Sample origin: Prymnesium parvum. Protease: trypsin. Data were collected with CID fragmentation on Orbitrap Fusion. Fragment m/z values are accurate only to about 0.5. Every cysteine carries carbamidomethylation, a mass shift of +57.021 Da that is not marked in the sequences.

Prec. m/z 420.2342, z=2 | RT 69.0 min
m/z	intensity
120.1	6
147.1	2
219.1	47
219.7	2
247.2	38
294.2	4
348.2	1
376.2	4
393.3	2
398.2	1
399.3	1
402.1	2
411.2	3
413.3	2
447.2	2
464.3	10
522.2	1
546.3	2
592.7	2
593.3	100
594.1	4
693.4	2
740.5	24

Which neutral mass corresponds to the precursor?
Neutral mass: 838.454 Da; formula: (m/z − 1.00728) × 2.

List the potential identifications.
1) VFEAVFK (almost certain, 99%)

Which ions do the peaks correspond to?
147.1 y1; 294.2 y2; 393.3 y3; 464.3 y4; 593.3 y5; 740.5 y6; 247.2 b2; 546.3 b5; 693.4 b6; 219.1 a2; 348.2 a3; 411.2 precursor-H2O^2; 120.1 imm(F)

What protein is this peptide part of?
Importin N-terminal domain-containing protein (AB1Y20_007671, A0AB34IY86), residues 849 to 855.

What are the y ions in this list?
y1, y2, y3, y4, y5 and y6.

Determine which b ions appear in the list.
b2, b5 and b6.

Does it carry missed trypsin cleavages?
None were missed.